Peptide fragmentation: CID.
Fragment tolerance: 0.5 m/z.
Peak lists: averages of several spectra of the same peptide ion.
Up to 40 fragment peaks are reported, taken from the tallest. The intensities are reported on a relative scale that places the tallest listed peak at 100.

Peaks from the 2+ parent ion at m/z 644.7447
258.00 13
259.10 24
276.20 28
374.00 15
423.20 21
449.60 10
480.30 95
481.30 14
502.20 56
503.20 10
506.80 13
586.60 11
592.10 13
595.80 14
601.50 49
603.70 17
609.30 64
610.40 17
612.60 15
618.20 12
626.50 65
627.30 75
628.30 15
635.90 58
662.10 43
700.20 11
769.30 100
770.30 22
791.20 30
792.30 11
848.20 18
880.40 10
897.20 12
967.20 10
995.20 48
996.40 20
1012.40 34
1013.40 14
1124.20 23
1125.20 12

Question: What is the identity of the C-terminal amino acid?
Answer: Lysine, i.e. K.

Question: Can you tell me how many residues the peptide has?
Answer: Its length is 10 residues.

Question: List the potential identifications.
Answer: EM[Oxidation]DQC[Carbamidomethyl]EGFEK
Posterior probability: 99%

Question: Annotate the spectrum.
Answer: {"b_2-H2O or y_2-NH3": 259.10, "y_2": 276.20, "y_3": 423.20, "y_4": 480.30, "y_4 isotope": 481.30, "b_4-H2O": 502.20, "y_8++": 506.80, "y_5": 609.30, "y_5 isotope": 610.40, "precursor-H2O++": 635.90, "y_6": 769.30, "y_6 isotope": 770.30, "b_6-H2O": 791.20, "b_6-H2O isotope": 792.30, "b_7-H2O": 848.20, "y_7-NH3": 880.40, "y_8": 1012.40}

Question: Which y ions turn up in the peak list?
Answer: y2, y3, y4, y5, y6 and y8.

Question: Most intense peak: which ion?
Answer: That's y_6 at m/z 769.30, in other words the last 6 residues (CEGFEK), charge 1+.

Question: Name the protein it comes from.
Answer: Uridylate kinase (SPCC1795.05c, O59771), residues 95 to 104.